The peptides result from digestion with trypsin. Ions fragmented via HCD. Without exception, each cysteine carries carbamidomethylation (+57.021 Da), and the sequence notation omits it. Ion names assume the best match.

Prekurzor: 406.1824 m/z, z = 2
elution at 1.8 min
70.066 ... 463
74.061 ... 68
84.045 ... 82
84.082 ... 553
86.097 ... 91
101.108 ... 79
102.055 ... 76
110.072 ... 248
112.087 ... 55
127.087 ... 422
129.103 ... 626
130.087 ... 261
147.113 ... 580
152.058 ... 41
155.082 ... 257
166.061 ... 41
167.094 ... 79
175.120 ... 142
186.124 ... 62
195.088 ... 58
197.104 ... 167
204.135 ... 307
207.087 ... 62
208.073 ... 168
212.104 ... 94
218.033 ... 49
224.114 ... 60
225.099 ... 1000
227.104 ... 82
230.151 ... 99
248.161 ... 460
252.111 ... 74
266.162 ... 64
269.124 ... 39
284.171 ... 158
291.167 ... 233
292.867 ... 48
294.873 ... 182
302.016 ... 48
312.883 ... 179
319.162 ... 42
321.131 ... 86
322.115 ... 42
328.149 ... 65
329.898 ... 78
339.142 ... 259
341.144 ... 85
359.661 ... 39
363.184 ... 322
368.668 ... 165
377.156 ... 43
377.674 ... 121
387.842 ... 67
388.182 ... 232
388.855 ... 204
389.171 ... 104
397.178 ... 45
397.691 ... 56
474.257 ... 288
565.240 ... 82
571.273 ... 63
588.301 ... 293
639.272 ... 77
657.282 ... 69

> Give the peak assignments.
70.066 [immonium P], 84.045 [immonium E-H2O], 84.082 [immonium K-NH3], 101.108 [immonium K], 102.055 [immonium E], 110.072 [immonium H], 127.087 [a2], 129.103 [y1-H2O], 130.087 [y1-NH3], 147.113 [y1], 155.082 [b2], 266.162 [y2-H2O], 284.171 [y2], 368.668 [y6-H2O++], 377.674 [y6++], 397.178 [parent-H2O++], 639.272 [y5-H2O], 657.282 [y5]

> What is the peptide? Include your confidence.
GPEEDHK
Match confidence: secure

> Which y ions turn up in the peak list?
y1, y2, y5 and y6.

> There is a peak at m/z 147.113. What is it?
It is y1 at m/z 147.113: the last residue (K), charge 1+.